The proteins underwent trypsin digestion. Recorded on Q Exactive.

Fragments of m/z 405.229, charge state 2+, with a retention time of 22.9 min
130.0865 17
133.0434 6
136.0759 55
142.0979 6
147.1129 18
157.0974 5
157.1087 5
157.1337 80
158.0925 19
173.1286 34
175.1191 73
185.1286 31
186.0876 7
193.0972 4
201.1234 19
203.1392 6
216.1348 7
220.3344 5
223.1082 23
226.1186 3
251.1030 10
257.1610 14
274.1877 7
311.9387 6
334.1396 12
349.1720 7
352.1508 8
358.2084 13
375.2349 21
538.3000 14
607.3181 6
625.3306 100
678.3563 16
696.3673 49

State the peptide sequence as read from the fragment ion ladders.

Taking the precursor at m/z 405.229 with its charge of 2+, we get a neutral mass of 808.443 Da.

In the y series, reading runs from the C-terminus and begins at water plus a proton (19.018):
y1 175.1191: +156.1013 = R
y2 274.1877: +99.0686 = V
y3 375.2349: +101.0472 = T
y4 538.3000: +163.0651 = Y
y5 625.3306: +87.0306 = S
y6 696.3673: +71.0367 = A
From the final y ion to the whole peptide (MH+): 113.08 = L/I

The spectrum is assigned to LASYTVR, calculated mass 808.444 Da. The mass differences alone cannot distinguish L from I.

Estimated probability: 0.99
Fragment ions:
175.1191  y1
274.1877  y2
375.2349  y3
538.3000  y4
625.3306  y5
696.3673  y6
185.1286  b2
157.1087  y1-H2O
158.0925  y1-NH3
257.1610  y2-NH3
358.2084  y3-NH3
607.3181  y5-H2O
678.3563  y6-H2O
157.1337  a2
173.1286  int. TV-CO
201.1234  int. TV
223.1082  int. SY-CO
251.1030  int. SY
334.1396  int. SYT-H2O
352.1508  int. SYT
136.0759  imm(Y)